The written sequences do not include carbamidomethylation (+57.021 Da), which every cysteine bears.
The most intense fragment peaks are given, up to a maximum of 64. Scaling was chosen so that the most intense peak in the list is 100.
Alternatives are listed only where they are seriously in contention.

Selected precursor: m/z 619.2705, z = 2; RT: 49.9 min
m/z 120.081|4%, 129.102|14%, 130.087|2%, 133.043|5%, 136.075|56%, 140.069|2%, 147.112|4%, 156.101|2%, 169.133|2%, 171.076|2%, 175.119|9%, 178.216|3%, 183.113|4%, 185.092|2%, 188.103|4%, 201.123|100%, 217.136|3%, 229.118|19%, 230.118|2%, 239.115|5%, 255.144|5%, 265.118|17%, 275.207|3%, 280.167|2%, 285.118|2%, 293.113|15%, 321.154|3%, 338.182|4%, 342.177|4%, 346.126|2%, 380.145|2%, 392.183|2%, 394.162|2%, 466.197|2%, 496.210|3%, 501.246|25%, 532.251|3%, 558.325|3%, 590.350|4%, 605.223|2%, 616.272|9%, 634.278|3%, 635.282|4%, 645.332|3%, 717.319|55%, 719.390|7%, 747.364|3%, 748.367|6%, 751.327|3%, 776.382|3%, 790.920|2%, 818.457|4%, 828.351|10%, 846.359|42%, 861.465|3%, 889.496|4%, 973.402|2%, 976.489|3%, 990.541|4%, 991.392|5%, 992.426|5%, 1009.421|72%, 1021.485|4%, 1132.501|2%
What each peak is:
- 201.12: a_2
- 1009.42: y_7
- 136.08: Imm-Y
- 717.32: y_5
- 846.36: y_6
- 501.25: y_3
- 229.12: b_2
- 265.12: internal YE-CO
- 293.11: internal YE
- 828.35: y_6-H2O
- 616.27: y_4
- 175.12: y_1
- 338.18: y_2
- 496.21: y_7-H2O^2
- 321.15: y_2-NH3
- 392.18: b_3
- 394.16: internal YET
- 346.13: internal ETD
- 380.15: internal TDY
Shortlist: {"DIYETDYYR": "99%"}
Modified residues: none
Elemental formula: C56H76N12O20
Precursor error: -2.8 ppm
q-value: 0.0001
Neutral mass: 1236.526 Da
Another precursor seems to contribute: QTYDDKLTAVESDLKK, charge 3, m/z 618.65; its peaks: y_1 147.11, y_2 275.21, y_5 590.35, y_6 719.39, b_6 751.33, y_7 818.46, y_8 889.50, y_9 990.54

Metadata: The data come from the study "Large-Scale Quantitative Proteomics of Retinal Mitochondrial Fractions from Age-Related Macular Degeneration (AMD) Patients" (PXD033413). Sample species: Homo sapiens. Sample details: material: retinal pigment epithelium, organelle-enriched fraction; clinical group: early AMD (Minnesota Grading System stage 2). Proteins were cut into peptides with trypsin. Which instrument? Orbitrap Fusion Lumos.